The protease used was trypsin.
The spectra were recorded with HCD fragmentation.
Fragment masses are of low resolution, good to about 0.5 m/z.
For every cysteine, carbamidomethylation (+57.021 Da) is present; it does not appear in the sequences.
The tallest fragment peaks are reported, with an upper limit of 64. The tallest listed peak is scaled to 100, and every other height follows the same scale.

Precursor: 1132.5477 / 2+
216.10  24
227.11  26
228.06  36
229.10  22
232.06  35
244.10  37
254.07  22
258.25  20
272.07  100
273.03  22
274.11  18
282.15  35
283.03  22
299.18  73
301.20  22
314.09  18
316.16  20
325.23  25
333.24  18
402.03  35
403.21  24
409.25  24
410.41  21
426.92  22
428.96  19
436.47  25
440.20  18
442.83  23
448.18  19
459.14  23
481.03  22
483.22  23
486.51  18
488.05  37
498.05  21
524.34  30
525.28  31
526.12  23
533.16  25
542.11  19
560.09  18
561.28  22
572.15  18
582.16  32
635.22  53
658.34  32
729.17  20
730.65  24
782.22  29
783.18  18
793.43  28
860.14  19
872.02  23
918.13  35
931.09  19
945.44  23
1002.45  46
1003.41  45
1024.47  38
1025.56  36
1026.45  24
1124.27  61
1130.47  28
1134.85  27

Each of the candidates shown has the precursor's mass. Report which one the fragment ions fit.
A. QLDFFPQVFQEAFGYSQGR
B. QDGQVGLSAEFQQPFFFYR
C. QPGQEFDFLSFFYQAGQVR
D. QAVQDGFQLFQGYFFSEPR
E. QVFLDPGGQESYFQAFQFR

Answer: D

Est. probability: 0.99
Interpreted peaks: 254.07 -> y2-H2O; 272.07 -> y2; 282.15 -> b3-NH3; 299.18 -> b3; 409.25 -> b4-H2O; 426.92 -> b4; 488.05 -> y4; 525.28 -> b5-NH3; 542.11 -> b5; 582.16 -> b6-NH3; 635.22 -> y5; 729.17 -> b7-NH3; 782.22 -> y6; 783.18 -> y6 M+1; 945.44 -> y7; 1002.45 -> y8; 1130.47 -> y9